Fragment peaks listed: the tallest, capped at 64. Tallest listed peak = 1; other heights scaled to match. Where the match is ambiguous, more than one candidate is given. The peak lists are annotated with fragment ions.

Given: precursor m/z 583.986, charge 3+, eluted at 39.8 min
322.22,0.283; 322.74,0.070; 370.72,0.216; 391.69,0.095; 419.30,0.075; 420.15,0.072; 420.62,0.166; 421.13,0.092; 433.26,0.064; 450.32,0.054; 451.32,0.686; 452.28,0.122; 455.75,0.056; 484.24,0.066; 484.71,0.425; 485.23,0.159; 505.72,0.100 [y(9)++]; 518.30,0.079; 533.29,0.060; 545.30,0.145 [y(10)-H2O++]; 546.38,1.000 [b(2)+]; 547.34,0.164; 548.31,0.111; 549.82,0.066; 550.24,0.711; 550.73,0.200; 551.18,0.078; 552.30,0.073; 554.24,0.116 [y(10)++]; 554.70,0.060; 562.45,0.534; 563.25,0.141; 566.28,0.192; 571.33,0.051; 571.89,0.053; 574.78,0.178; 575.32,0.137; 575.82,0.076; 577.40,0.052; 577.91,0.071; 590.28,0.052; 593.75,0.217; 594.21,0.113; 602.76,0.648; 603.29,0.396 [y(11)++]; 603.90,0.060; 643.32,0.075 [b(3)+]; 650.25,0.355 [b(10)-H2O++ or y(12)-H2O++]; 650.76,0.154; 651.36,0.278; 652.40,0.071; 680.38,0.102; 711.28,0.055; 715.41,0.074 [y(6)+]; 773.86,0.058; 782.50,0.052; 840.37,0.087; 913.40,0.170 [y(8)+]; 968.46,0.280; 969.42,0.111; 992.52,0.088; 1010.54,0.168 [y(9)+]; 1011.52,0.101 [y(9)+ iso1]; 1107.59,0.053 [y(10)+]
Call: [TMTpro]-QLPPPPTPANEER [0.99]
Precursor neutral mass: 1748.936 Da

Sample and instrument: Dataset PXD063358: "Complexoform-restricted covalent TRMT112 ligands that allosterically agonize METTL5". The specimen is from Homo sapiens. Sample conditions: strain: Ramos; material: cells; extract: streptavidin enrichment of probe-labelled proteins (protein-directed ABPP); method: TMT multiplex, MS3, Orbitrap; multiplexed conditions: DMSO or competitors FWG-1A, FWG-1B, FWG-2A, FWG-2B (50 µM, 3 h) followed by alkyne probes FWG-3A, FWG-3B, FWG-4A, FWG-4B (10 µM, 1 h); fraction: 05. Proteins were cut into peptides with trypsin. Fragmentation technique: CID. MS2 resolution: low (0.5 m/z tolerance).